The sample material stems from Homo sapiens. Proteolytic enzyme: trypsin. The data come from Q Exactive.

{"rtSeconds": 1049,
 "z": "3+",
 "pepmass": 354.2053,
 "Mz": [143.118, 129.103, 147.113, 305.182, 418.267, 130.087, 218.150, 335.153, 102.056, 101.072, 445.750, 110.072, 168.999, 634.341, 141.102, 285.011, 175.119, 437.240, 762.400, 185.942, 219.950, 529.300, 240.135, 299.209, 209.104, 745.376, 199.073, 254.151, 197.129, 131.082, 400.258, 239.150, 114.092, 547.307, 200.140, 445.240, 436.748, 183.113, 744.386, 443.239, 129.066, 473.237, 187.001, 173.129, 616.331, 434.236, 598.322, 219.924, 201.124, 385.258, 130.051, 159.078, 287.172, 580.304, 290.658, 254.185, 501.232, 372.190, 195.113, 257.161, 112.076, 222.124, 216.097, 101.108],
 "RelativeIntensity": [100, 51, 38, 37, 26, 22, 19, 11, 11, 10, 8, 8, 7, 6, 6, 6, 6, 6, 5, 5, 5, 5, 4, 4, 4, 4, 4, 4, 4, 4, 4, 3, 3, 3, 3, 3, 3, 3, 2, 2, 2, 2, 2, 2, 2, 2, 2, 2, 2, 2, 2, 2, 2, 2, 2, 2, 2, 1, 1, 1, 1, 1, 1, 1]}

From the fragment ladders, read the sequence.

The neutral mass of the precursor (m/z 354.2053, 3+) is 1059.594 Da.

Starting from water plus a proton (19.018), the y series reads from the C-terminus:
y1 147.113: +128.095 = K
y2 218.150: +71.037 = A
y3 305.182: +87.032 = S
y4 418.267: +113.085 = L/I
y5 547.307: +129.040 = E
y6 634.341: +87.034 = S
y7 762.400: +128.059 = Q
Spacing between the final y ion and MH+: 298.20 = a stretch that the mass alone does not identify

Result: [298.20 Da]QSELSAK, incomplete where a mass is shown. Leu and Ile weigh the same, so both are written L.

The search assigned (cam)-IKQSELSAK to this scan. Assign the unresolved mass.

(cam)-IK weighs 298.200, for the gap of 298.20.
The peptide's calculated mass is 1059.592 Da.

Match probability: 85%
Matched peaks:
101.072  imm Q
101.108  imm K
102.056  imm E
129.103  y1-H2O
130.087  y1-NH3
131.082  int SA-CO
141.102  b2-H2O²⁺
143.118  a1
147.113  y1
159.078  int SA
200.140  y2-H2O
201.124  y2-NH3
216.097  int QS
218.150  y2
257.161  int KQ
287.172  y3-H2O
299.209  b2
305.182  y3
400.258  y4-H2O
418.267  y4
436.748  y8-H2O²⁺
437.240  y8-NH3²⁺
445.750  y8²⁺
473.237  int KQSE
529.300  y5-H2O
547.307  y5
616.331  y6-H2O
634.341  y6
744.386  y7-H2O
745.376  y7-NH3
762.400  y7